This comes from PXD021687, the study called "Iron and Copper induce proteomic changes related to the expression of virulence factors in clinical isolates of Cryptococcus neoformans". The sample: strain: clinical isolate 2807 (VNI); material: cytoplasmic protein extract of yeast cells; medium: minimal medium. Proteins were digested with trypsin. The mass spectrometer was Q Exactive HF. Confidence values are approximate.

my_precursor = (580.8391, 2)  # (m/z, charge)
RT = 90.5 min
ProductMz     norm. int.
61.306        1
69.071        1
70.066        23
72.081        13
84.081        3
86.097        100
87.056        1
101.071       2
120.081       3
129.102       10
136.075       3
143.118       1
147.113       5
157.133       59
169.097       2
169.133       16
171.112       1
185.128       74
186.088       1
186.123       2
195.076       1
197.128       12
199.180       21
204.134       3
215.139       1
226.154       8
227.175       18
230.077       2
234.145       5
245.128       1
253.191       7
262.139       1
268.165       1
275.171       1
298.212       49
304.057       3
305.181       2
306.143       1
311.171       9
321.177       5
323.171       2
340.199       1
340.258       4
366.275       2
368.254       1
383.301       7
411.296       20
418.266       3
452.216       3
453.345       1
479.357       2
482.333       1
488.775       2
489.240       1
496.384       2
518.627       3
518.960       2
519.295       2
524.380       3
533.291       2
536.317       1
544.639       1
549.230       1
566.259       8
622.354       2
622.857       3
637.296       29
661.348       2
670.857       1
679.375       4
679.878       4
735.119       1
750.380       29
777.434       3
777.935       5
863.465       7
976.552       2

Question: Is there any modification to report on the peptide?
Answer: No modification to report.

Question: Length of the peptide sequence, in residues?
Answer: 11 amino acid residues.

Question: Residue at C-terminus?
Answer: It is lysine (K).

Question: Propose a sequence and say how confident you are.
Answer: ALLLLANMSSK (prob. 0.99)

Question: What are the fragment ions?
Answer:
m/z 147.113: y1
m/z 234.145: y2
m/z 321.177: y3
m/z 452.216: y4
m/z 566.259: y5
m/z 637.296: y6
m/z 750.380: y7
m/z 863.465: y8
m/z 976.552: y9
m/z 488.775: y9++
m/z 185.128: b2
m/z 298.212: b3
m/z 411.296: b4
m/z 524.380: b5
m/z 129.102: y1-H2O
m/z 549.230: y5-NH3
m/z 536.317: y10-H2O++
m/z 157.133: a2
m/z 383.301: a4
m/z 496.384: a5
m/z 186.088: int. AN
m/z 199.180: int. LL-CO
m/z 227.175: int. LL
m/z 340.258: int. LLL
m/z 453.345: int. LLLL
m/z 84.081: imm(K-NH3)
m/z 86.097: imm(L/I)
m/z 87.056: imm(N)